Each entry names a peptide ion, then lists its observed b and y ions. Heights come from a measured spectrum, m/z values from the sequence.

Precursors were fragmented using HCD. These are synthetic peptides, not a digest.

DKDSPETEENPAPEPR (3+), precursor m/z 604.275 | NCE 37
175.119,11.4 [y1+]
244.129,4.2 [b2+]
249.637,10.5 [y4++]
272.172,75.4 [y2+]
333.682,8.1 [y6++]
359.156,6.1 [b3+]
446.188,7.2 [b4+]
498.267,100.0 [y4+]
569.304,14.1 [y5+]
666.357,62.6 [y6+]
672.284,7.7 [b6+]
773.331,4.2 [b7+]
780.400,7.1 [y7+]
902.374,6.8 [b8+]
909.442,2.5 [y8+]
1031.416,7.1 [b9+]
1145.459,15.5 [b10+]

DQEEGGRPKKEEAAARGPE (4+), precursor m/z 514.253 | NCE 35
148.060,2.2 [y1+]
244.093,50.4 [b2+]
245.113,2.3 [y2+]
265.140,1.3 [y5++]
300.659,5.7 [y6++]
302.135,3.6 [y3+]
336.177,2.3 [y7++]
373.135,4.0 [b3+]
386.665,0.4 [b7++]
400.698,0.3 [y8++]
418.874,0.3 [b11+++]
428.230,1.1 [y12+++]
458.236,6.0 [y4+]
461.888,0.6 [b12+++]
465.220,2.2 [y9++]
485.567,0.5 [b13+++]
499.271,5.0 [y14+++]
518.278,48.6 [y15+++]
529.267,25.1 [y10++]
529.273,25.1 [y5+]
561.292,51.2 [y16+++]
563.286,0.7 [b10++]
584.959,0.5 [b16+++]
600.310,15.4 [y6+]
604.306,100.0 [y17+++]
636.317,2.1 [b18+++]
641.841,4.3 [y12++]
646.992,1.4 [y18+++]
671.347,9.5 [y7+]
748.402,0.6 [y14++]
776.913,7.3 [y15++]
800.390,4.9 [y8+]
841.434,1.4 [y16++]
929.432,2.8 [y9+]

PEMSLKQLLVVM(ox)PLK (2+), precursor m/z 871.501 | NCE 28
147.113,18.0 [y1+]
227.103,43.2 [b2+]
260.197,7.3 [y2+]
357.250,100.0 [y3+]
358.143,17.0 [b3+]
445.175,23.1 [b4+]
504.285,45.2 [y4+]
558.259,31.5 [b5+]
570.328,8.1 [b10++]
603.353,29.1 [y5+]
686.354,32.8 [b6+]
692.933,19.7 [y12++]
693.380,16.0 [b12++]
702.422,41.7 [y6+]
758.454,44.9 [y13++]
814.413,12.4 [b7+]
815.506,39.7 [y7+]
822.975,17.3 [y14++]
927.497,31.1 [b8+]
928.590,24.9 [y8+]
1040.581,49.8 [b9+]
1056.649,68.4 [y9+]
1139.649,34.3 [b10+]
1184.744,45.1 [y10+]
1238.718,45.1 [b11+]
1297.828,10.9 [y11+]
1384.860,13.9 [y12+]
1385.753,46.0 [b12+]

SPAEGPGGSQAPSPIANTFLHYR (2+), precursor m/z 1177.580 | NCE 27
175.119,22.4 [y1+]
338.182,29.9 [y2+]
385.172,10.2 [b4+]
475.241,35.3 [y3+]
588.325,18.3 [y4+]
653.289,11.2 [b8+]
740.321,12.2 [b9+]
868.380,25.7 [b10+]
939.417,53.8 [b11+]
950.484,13.4 [y7+]
956.987,52.2 [y18++]
985.498,60.7 [y19++]
1021.521,33.3 [y8+]
1050.019,29.0 [y20++]
1085.537,46.3 [y21++]
1123.501,15.1 [b13+]
1134.605,18.8 [y9+]
1231.658,32.0 [y10+]
1333.638,20.4 [b15+]
1415.743,100.0 [y12+]
1486.780,26.9 [y13+]

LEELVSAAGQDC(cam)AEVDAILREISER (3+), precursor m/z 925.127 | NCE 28
175.119,1.5 [y1+]
243.134,22.7 [b2+]
304.162,0.4 [y2+]
372.177,34.8 [b3+]
485.261,22.5 [b4+]
504.278,0.6 [y4+]
508.298,0.5 [y8++]
543.817,2.3 [y9++]
584.329,10.5 [b5+]
650.865,0.9 [y11++]
671.361,2.9 [b6+]
715.386,1.4 [y12++]
742.398,3.3 [b7+]
750.904,0.9 [y13++]
813.435,3.6 [b8+]
830.920,9.2 [y14++]
888.433,8.2 [y15++]
952.463,7.6 [y16++]
980.973,57.9 [y17++]
998.515,1.4 [b10+]
1016.492,50.0 [y18++]
1052.010,27.1 [y19++]
1095.526,100.0 [y20++]
1145.061,32.0 [y21++]
1201.603,7.0 [y22++]
1266.124,7.4 [y23++]
1330.645,0.7 [y24++]

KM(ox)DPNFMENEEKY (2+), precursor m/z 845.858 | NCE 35
182.081,100.0 [y1+]
276.138,9.6 [b2+]
310.176,60.1 [y2+]
391.165,38.8 [b3+]
439.219,10.8 [y3+]
602.253,11.8 [y9++]
602.260,11.8 [b5+]
650.779,4.8 [y10++]
682.304,14.5 [y5+]
749.329,15.5 [b6+]
811.347,9.9 [y6+]
880.369,11.5 [b7+]
942.387,13.5 [y7+]
1009.412,8.7 [b8+]
1089.456,5.8 [y8+]
1123.455,4.0 [b9+]
1252.497,3.4 [b10+]
1300.551,20.6 [y10+]

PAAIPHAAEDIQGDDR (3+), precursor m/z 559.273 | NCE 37
169.097,53.5 [b2+]
175.119,56.7 [y1+]
240.134,49.7 [b3+]
290.146,100.0 [y2+]
294.169,61.1 [b6++]
329.687,27.6 [b7++]
353.218,25.5 [b4+]
365.206,8.1 [b8++]
405.173,4.2 [y3+]
429.727,4.2 [b9++]
450.271,42.3 [b5+]
462.194,31.5 [y4+]
487.241,20.4 [b10++]
587.330,4.2 [b6+]
590.253,36.4 [y5+]
613.773,41.4 [y11++]
662.300,41.0 [y12++]
703.337,45.6 [y6+]
818.364,28.9 [y7+]
947.406,30.7 [y8+]
973.474,9.3 [b10+]
1018.444,54.7 [y9+]
1089.481,64.2 [y10+]
1226.540,9.5 [y11+]
1323.592,15.7 [y12+]

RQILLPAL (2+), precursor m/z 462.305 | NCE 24
132.102,11.2 [y1+]
203.139,1.3 [y2+]
256.171,1.4 [b4++]
285.167,0.2 [b2+]
300.192,50.7 [y3+]
312.713,5.4 [b5++]
361.240,12.2 [b6++]
396.758,3.6 [b7++]
398.251,1.6 [b3+]
413.276,3.3 [y4+]
511.335,8.9 [b4+]
624.419,100.0 [b5+]
792.509,27.3 [b7+]

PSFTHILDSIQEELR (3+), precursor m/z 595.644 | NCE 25
175.119,4.5 [y1+]
185.092,8.0 [b2+]
285.637,8.7 [b5++]
288.203,7.7 [y2+]
337.677,15.1 [y5++]
342.179,34.3 [b6++]
394.219,5.5 [y6++]
398.721,28.5 [b7++]
417.246,14.2 [y3+]
437.735,4.2 [y7++]
456.235,41.3 [b8++]
499.751,45.4 [b9++]
546.288,55.5 [y4+]
551.791,4.6 [y9++]
556.293,13.1 [b10++]
570.267,29.7 [b5+]
620.322,29.4 [b11++]
674.347,100.0 [y5+]
676.862,4.3 [y11++]
683.351,14.8 [b6+]
684.843,12.2 [b12++]
727.386,5.5 [y12++]
749.365,3.6 [b13++]
787.431,11.0 [y6+]
796.435,5.0 [b7+]
800.920,24.2 [y13++]
844.436,46.2 [y14++]
874.463,19.7 [y7+]
911.462,8.0 [b8+]
989.490,38.6 [y8+]
998.494,29.3 [b9+]
1102.574,23.6 [y9+]
1111.578,9.7 [b10+]

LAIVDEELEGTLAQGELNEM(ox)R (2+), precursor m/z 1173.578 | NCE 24
175.119,13.9 [y1+]
185.128,13.0 [b2+]
298.213,36.3 [b3+]
322.154,13.9 [y2+]
397.281,11.0 [b4+]
451.197,22.8 [y3+]
512.308,9.0 [b5+]
565.240,47.6 [y4+]
641.350,15.3 [b6+]
678.324,40.1 [y5+]
770.393,57.3 [b7+]
807.367,14.2 [y6+]
864.388,100.0 [y7+]
883.477,38.0 [b8+]
975.441,13.7 [y17++]
992.447,75.4 [y8+]
1012.520,46.0 [b9+]
1063.484,92.9 [y9+]
1069.541,16.5 [b10+]
1170.589,19.9 [b11+]
1176.568,52.2 [y10+]
1277.615,17.3 [y11+]
1283.673,10.3 [b12+]
1334.637,97.9 [y12+]
1354.710,18.7 [b13+]
1463.679,43.9 [y13+]
1576.764,23.8 [y14+]
1705.806,6.9 [y15+]
1834.849,6.4 [y16+]